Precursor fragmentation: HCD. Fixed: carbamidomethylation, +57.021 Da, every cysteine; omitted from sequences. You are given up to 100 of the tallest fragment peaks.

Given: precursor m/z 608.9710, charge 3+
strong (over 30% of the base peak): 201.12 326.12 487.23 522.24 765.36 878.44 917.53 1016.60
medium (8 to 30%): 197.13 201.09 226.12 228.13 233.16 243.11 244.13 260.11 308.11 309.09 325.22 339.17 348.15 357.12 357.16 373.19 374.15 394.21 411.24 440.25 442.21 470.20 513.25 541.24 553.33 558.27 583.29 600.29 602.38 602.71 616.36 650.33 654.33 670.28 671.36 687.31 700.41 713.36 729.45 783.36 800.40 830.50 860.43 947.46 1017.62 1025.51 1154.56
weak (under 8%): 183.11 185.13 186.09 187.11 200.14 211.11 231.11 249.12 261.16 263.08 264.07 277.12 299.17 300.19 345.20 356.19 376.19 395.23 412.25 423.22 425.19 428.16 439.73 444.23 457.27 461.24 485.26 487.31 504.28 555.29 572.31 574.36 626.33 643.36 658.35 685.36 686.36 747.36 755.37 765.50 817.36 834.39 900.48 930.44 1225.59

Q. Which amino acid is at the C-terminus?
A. It is phenylalanine (F).

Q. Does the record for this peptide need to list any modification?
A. Yes, it has deamidation on Q8.

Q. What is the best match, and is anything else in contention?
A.
#1 INAGMLAQ[+0.9840]FIDKPVCF [secure, 98%]

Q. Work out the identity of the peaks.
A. 185.13 int. LA, 186.09 int. NA, 197.13 int. PV, 200.14 a2, 201.09 int. AQ[+0.9840], 211.11 b2-NH3, 228.13 b2, 233.16 int. FI-CO, 243.11 int. NAG, 244.13 int. DK, 249.12 int. Q[+0.9840]F-CO, 260.11 int. VC, 261.16 int. FI, 277.12 int. Q[+0.9840]F, 299.17 b3, 308.11 y2-H2O, 325.22 int. KPV, 326.12 y2, 339.17 b4-NH3, 348.15 int. AQ[+0.9840]F, 356.19 b4, 357.16 int. PVC, 373.19 int. AGML, 374.15 int. NAGM, 376.19 int. FID, 425.19 y3, 439.73 y7 2+, 440.25 int. DKPV, 461.24 int. LAQ[+0.9840]F, 470.20 b5-NH3, 485.26 int. KPVC, 487.23 b5, 504.28 int. FIDK, 522.24 y4, 583.29 b6-NH3, 643.36 a7, 650.33 y5, 654.33 b7-NH3, 671.36 b7, 765.36 y6, 783.36 b8-NH3, 800.40 b8, 860.43 y7-H2O, 878.44 y7, 930.44 b9-NH3, 947.46 b9, 1025.51 y8, 1154.56 y9, 1225.59 y10

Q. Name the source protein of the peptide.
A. Replication protein A 14 kDa subunit (RPA3, P35244), residues 12 to 27.

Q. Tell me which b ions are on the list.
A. b2, b3, b4, b5, b7, b8 and b9.

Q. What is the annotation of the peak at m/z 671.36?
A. The signal at m/z 671.36 is annotated b7: the first 7 residues (INAGMLA), charge 1+.